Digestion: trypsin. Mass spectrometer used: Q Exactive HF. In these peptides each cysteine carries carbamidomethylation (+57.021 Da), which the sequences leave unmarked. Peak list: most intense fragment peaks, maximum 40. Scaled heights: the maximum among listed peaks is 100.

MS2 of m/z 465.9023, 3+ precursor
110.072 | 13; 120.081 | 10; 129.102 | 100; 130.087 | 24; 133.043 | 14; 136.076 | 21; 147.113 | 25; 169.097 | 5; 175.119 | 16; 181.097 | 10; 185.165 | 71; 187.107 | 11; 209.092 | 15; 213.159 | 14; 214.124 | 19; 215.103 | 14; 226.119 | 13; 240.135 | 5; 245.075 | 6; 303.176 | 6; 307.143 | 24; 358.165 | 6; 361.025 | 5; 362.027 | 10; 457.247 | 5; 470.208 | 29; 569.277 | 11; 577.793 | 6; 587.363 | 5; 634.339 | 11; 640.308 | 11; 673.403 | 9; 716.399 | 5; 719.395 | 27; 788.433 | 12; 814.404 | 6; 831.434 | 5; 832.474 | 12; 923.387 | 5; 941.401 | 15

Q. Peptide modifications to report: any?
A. The answer is no.

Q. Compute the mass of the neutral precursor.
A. The m/z less the proton mass (1.00728), all multiplied by 3, is 1394.685 Da.

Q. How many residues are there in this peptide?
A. It contains 12 residues.

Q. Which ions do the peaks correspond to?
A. 147.113 (y1), 307.143 (y2), 470.208 (y3), 569.277 (y4), 640.308 (y5), 941.401 (y8), 213.159 (b2), 129.102 (y1-H2O), 130.087 (y1-NH3), 923.387 (y8-H2O), 185.165 (a2), 133.043 (imm. C(cam)), 136.076 (imm. Y)

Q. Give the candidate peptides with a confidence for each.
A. LVNKDGEAVYCK, 99%